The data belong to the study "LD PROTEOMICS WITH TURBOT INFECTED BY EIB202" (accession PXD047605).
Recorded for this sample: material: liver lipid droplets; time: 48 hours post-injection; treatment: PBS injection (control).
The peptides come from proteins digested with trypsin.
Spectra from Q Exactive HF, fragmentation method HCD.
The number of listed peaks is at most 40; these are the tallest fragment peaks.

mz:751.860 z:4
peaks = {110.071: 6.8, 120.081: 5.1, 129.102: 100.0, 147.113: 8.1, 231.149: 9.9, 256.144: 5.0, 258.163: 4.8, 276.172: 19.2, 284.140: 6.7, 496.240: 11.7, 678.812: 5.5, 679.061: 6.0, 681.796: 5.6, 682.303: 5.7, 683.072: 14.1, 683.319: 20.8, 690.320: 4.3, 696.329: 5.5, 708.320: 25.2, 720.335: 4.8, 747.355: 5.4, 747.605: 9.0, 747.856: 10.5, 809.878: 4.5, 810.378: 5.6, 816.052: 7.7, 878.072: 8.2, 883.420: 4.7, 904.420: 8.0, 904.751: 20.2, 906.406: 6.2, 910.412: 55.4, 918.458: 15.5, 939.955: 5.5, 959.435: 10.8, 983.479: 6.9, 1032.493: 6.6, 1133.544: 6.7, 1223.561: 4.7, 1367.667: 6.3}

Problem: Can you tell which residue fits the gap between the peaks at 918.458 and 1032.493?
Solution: Gap: 114.035 | Match: asparagine (N) | Residue mass: 114.043

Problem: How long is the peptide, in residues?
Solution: It has 26 residues.

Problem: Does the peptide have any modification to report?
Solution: The answer is no.

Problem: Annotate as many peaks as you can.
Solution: 110.071 immonium H, 120.081 immonium F, 129.102 y1-H2O, 147.113 y1, 256.144 PW-CO internal, 258.163 b2-H2O, 276.172 b2, 284.140 PW internal, 496.240 y4, 683.072 y24(4+), 683.319 y24(4+) 13C, 690.320 y6-H2O, 696.329 b18(3+), 708.320 y6, 747.355 precursor-H2O(4+), 747.605 precursor-NH3(4+), 747.856 precursor-NH3(4+) 13C, 809.878 y14(2+), 810.378 b14-H2O(2+), 816.052 y22(3+), 878.072 y23(3+), 883.420 y15(2+), 910.412 b24(3+), 918.458 y8, 939.955 y16(2+), 959.435 y25(3+), 983.479 y17(2+), 1032.493 y9, 1133.544 y10, 1223.561 y22(2+), 1367.667 y12

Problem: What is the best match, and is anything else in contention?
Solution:
1. KFPWGDGNHSLFHNPHTNPLPDGYEK | 0.99